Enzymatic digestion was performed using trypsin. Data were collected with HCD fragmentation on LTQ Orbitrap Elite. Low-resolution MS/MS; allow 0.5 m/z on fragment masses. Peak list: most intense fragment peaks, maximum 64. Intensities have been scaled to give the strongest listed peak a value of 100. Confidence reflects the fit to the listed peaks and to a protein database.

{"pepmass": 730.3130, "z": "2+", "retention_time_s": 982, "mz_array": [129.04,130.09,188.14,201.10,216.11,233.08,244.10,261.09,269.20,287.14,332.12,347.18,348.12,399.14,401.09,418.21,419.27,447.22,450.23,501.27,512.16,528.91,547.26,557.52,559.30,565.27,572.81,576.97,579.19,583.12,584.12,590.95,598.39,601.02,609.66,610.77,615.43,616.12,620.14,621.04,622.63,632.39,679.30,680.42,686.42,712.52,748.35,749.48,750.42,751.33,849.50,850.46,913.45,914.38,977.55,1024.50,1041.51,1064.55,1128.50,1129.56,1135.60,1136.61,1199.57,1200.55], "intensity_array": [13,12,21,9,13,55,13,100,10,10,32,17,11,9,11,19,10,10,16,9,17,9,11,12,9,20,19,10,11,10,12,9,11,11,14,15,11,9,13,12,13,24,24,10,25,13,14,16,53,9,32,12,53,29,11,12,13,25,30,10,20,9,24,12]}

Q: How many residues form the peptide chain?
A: Number of residues: 13.

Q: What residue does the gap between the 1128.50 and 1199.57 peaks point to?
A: The interval measures 71.07 and matches alanine (A), residue mass 71.04.

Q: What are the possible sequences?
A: MEASQYANM[+15.9949]AAEK 99%

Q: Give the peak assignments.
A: b2 261.09, a2 233.08, y8 913.45, y7 750.42, b3 332.12, y10 1128.50, y8 iso1 914.38, y6 679.30, y11 1199.57, y5 565.27, y4 418.21, y3 347.18, y1-H2O 129.04, y9 1041.51, y11 iso1 1200.55, b4-H2O 401.09, b5 547.26, y10 iso1 1129.56, y6 iso1 680.42, y7 iso1 751.33